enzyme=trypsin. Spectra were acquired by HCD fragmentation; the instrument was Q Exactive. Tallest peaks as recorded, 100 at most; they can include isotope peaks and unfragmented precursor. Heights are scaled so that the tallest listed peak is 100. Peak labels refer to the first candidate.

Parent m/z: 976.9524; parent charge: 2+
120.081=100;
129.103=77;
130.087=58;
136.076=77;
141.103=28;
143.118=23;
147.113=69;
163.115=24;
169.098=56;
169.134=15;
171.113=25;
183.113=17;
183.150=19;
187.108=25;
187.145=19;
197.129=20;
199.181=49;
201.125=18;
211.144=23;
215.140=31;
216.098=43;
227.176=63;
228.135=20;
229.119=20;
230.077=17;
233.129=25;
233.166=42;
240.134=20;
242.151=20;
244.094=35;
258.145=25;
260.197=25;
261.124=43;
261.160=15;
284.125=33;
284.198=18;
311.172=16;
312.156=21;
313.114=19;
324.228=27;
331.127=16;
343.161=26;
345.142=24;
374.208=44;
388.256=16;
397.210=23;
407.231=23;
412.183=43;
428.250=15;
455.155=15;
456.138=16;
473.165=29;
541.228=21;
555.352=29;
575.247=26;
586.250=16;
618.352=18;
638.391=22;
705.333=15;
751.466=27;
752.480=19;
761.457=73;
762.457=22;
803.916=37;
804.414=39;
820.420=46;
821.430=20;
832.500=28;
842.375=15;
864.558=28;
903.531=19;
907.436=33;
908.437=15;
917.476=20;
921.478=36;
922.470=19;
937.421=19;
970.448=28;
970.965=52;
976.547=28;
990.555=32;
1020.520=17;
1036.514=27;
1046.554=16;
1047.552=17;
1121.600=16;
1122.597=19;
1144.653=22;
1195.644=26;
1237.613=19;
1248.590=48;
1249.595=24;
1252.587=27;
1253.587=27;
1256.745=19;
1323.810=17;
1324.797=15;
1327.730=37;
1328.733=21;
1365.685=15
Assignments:
147.11	y1
407.23	y3
937.42	y7
1248.59	y10
228.14	b2
343.16	b3
705.33	b6
129.10	y1-H2O
130.09	y1-NH3
541.23	b5-NH3
120.08	immonium F
136.08	immonium Y
1249.60	y10 iso1
Sequence: LNDTNFPTIDWNDPYK, 99%
Mods: none
Precursor error: -2.5 ppm
Share of listed intensity explained: 20%
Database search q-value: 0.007
Observed mass: 1951.890 Da